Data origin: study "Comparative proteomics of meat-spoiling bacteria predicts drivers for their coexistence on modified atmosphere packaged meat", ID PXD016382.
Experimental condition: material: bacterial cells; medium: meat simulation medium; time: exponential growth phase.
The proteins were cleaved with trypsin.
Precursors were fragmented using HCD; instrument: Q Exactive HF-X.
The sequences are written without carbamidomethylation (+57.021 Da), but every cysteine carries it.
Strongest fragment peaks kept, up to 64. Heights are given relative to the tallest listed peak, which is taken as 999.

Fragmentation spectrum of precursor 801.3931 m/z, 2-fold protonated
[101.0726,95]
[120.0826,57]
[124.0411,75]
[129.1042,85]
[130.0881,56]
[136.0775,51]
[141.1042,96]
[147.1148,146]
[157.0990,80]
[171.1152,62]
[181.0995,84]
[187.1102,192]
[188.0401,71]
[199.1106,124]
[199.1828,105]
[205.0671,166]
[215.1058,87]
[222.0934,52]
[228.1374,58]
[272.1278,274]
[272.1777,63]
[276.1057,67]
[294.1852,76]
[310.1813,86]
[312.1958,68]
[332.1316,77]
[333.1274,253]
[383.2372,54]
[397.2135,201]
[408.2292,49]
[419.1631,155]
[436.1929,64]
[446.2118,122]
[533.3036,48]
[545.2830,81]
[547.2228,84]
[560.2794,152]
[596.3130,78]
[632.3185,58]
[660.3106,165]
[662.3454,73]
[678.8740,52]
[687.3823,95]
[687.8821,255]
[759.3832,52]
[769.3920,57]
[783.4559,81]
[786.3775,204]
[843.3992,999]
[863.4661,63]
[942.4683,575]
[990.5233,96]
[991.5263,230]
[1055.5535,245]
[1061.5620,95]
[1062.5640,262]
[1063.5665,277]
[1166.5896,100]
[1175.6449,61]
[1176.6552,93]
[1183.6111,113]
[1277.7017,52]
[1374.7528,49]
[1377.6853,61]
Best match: DVGM[Oxidation]QLVGPEYSYK
Match confidence: 99%
Also possible: nothing close
Modifications: oxidation on M4 | Share of listed intensity explained: 60% | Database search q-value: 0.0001 | Precursor neutral mass: 1600.772 Da
Fragment annotation: 147.1148 [y1], 310.1813 [y2], 397.2135 [y3], 560.2794 [y4], 786.3775 [y6], 843.3992 [y7], 942.4683 [y8], 1055.5535 [y9], 1183.6111 [y10], 215.1058 [b2], 272.1278 [b3], 419.1631 [b4], 547.2228 [b5], 660.3106 [b6], 759.3832 [b7], 129.1042 [y1-H2O], 130.0881 [y1-NH3], 1166.5896 [y10-NH3], 596.3130 [b6-CH4SO], 187.1102 [a2], 632.3185 [a6], 769.3920 [p-CH4SO^2], 205.0671 [int GM[Oxidation]], 276.1057 [int M[Oxidation]Q], 333.1274 [int GM[Oxidation]Q], 446.2118 [int GM[Oxidation]QL], 101.0726 [imm. Q], 136.0775 [imm. Y]
Further peaks fit a co-eluting peptide: VGAPTIAGATVEGTVEK [z=2] - 157.0990 [b2], 228.1374 [b3], 533.3036 [y5], 662.3454 [y6], 990.5233 [y10], 1061.5620 [y11]